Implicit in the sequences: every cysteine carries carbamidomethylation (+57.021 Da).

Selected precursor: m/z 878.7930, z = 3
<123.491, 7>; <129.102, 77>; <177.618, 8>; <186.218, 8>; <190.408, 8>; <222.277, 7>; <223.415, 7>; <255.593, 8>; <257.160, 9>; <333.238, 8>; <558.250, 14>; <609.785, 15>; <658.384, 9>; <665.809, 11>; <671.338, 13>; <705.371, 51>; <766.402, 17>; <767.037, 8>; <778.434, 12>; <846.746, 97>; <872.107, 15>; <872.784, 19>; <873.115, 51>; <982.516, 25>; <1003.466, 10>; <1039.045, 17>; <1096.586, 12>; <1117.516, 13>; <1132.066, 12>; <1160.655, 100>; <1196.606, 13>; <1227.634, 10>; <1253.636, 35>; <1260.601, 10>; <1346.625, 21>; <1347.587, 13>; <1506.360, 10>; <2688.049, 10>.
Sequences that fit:
1. KNEADISSSANTQKPALLSSTLSSGK | good
Formula: C109H188N32O43
Monoisotopic mass: 2633.3508 Da
Cleavages seen: 11 of 25
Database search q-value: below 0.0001
Identified fragments: 1160.655 y_12, 129.102 y_1-H2O, 873.115 prec-NH3³⁺, 1253.636 y_25²⁺, 982.516 y_20²⁺, 1346.625 b_13, 872.784 prec-H2O³⁺, 1039.045 y_21²⁺, 766.402 y_8, 609.785 b_12²⁺, 558.250 b_5, 671.338 b_6, 1196.606 y_24²⁺, 1117.516 b_11, 1096.586 y_22²⁺, 1003.466 b_10, 257.160 int QK

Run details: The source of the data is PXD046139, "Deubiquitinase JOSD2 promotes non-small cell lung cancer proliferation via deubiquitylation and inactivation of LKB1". Origin (species): Homo sapiens. Digestion of the proteins employed trypsin. MS/MS on Q Exactive Plus, fragmentation by HCD.